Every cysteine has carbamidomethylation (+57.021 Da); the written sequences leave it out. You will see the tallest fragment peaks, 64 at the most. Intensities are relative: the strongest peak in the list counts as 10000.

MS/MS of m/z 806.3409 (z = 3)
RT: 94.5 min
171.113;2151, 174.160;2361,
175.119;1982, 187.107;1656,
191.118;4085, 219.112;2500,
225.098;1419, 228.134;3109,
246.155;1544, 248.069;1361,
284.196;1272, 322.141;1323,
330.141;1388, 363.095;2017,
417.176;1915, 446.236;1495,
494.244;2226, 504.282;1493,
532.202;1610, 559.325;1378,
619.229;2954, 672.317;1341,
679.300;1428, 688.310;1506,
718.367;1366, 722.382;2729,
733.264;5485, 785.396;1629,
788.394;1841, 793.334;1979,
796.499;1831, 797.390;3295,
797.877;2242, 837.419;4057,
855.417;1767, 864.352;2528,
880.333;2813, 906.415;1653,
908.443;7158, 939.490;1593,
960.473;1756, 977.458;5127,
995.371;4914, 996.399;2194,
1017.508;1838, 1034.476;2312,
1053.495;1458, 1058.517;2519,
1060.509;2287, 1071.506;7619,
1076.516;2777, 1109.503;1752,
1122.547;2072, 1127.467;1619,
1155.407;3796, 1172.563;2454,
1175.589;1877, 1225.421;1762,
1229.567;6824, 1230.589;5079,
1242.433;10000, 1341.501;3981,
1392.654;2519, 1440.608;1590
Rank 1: GILGYTEDQVVSCDFNSDSHSS (confidence 99%)
Modified residues: only the fixed ones
Elemental formula: C100H149N27O41S
Mass error: -4.8 ppm
Explained intensity: 36%
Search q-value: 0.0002
Neutral mass: 2416.001 Da
Termini: one end was not made by the enzyme
Residues the ladder does not order: G1-I2, G4-Y5, T6-Q9, H20-S22
Peaks accounted for:
1242.43 y11
733.26 y7
977.46 b9
995.37 y9
1341.50 y12
1155.41 y10
619.23 y6
880.33 y8
1076.52 b10
1058.52 b10-18
171.11 b2
363.10 int. SCD
417.18 y4
1175.59 b11
1225.42 y11-17
532.20 y5
504.28 b5
330.14 y3
322.14 int. GYT
284.20 b3

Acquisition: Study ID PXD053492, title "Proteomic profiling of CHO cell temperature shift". The origin of the sample is Cricetulus griseus. The sample: strain: CHO-K1 (monoclonal antibody producing); material: cells; medium: SFM-II; treatment: temperature shift to 31 °C. enzyme=trypsin. Measured on Orbitrap Eclipse (HCD).